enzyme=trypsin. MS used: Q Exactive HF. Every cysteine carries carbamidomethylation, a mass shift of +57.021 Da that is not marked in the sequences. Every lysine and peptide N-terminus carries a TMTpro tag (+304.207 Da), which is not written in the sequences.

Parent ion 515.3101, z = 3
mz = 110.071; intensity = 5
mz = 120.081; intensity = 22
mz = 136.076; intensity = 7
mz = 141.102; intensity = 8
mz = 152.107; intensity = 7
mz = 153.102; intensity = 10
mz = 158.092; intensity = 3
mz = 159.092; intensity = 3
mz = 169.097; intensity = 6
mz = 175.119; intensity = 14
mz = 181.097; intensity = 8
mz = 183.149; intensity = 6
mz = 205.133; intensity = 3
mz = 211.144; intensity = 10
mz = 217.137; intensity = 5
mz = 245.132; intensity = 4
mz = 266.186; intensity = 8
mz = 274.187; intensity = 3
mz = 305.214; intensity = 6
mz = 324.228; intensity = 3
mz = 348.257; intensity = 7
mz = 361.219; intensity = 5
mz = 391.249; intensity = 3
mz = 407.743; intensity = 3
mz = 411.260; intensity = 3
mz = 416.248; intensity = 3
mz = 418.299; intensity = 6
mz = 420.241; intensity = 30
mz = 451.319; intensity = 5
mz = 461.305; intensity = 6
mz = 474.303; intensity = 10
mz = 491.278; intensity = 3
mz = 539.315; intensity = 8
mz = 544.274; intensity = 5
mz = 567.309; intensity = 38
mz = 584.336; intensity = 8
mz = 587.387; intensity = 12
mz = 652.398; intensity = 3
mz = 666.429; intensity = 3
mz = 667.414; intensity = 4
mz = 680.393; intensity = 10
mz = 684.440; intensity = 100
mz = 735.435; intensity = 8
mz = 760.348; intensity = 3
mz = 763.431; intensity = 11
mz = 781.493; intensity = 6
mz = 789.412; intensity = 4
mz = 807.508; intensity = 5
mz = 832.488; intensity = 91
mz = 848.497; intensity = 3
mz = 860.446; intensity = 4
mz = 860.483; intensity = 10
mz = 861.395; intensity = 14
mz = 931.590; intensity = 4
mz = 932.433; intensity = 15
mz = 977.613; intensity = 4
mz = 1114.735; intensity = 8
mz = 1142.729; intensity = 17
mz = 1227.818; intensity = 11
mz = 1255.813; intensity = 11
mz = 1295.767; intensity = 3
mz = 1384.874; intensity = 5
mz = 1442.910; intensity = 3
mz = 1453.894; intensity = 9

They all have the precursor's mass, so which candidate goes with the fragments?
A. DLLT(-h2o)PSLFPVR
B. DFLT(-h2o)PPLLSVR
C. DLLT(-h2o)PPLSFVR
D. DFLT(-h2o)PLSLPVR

Best fit: B
Matches (b and y ions) = 3 for A, 14 for B, 3 for C and 11 for D.

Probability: 0.90
Peak labels: Imm-F = 120.081, int. T(-h2o)P-28 = 153.102, y1-17 = 158.092, y1 = 175.119, int. T(-h2o)P = 181.097, int. PL-28 = 183.149, int. PL = 211.144, y2 = 274.187, cleaved tag = 305.214, int. PLL = 324.228, y3 = 361.219, y7^2 = 391.249, int. PLLS = 411.260, b1 = 420.241, y4 = 474.303, a2 = 539.315, b2 = 567.309, y5 = 587.387, a3 = 652.398, y6-18 = 666.429, y6-17 = 667.414, b3 = 680.393, y6 = 684.440, a4 = 735.435, b4 = 763.431, y7 = 781.493, a5 = 832.488, b5 = 860.483, y9 = 977.613